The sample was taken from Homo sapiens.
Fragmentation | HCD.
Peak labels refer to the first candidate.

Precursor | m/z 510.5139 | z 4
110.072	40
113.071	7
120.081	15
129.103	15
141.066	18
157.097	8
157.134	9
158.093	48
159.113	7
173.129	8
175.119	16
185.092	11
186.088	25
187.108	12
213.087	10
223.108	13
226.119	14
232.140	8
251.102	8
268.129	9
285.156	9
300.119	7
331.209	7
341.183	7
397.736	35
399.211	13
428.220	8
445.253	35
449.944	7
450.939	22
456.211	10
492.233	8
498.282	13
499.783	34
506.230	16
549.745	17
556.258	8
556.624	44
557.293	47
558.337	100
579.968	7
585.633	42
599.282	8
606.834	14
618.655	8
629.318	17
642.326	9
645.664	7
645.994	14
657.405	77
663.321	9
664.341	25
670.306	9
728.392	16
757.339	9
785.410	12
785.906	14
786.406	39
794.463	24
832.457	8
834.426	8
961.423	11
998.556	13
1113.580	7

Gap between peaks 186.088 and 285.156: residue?
The interval measures 99.068 and matches valine (V), residue mass 99.068.

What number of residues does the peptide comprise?
The peptide is 19 residues long.

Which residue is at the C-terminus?
R, arginine.

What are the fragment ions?
110.072 imm H | 120.081 imm F | 129.103 internal VG-CO | 157.097 internal VG | 158.093 a2+ | 159.113 internal VS-CO | 175.119 y1+ | 185.092 internal SP | 186.088 b2+ | 187.108 internal VS | 213.087 internal PD | 232.140 y2+ | 268.129 b3-NH3+ | 285.156 b3+ | 300.119 internal SPD | 331.209 y3+ | 341.183 internal PDK | 397.736 y7++ | 428.220 y4-NH3+ | 445.253 y4+ | 456.211 internal PDKD | 499.783 y9++ | 556.624 y15+++ | 557.293 y10++ | 558.337 y5+ | 585.633 y16+++ | 606.834 y11++ | 618.655 y17+++ | 642.326 y18+++ | 657.405 y6+ | 664.341 y12++ | 670.306 internal PDKDVD | 728.392 y13++ | 785.906 y14++ | 794.463 y7+ | 834.426 y15++ | 998.556 y9+ | 1113.580 y10+

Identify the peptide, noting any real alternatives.
NAVSPDKDVDGFHVINVGR, confident, 99%

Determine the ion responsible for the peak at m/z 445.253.
Identity of m/z 445.253: y4+ - the last 4 residues (NVGR), charge 1+.

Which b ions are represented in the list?
b2 and b3.

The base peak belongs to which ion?
m/z 558.337 = y5+; the last 5 residues (INVGR), charge 1+.

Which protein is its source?
Bifunctional methylenetetrahydrofolate dehydrogenase/cyclohydrolase, mitochondrial (MTHFD2, P13995), residues 146 to 164.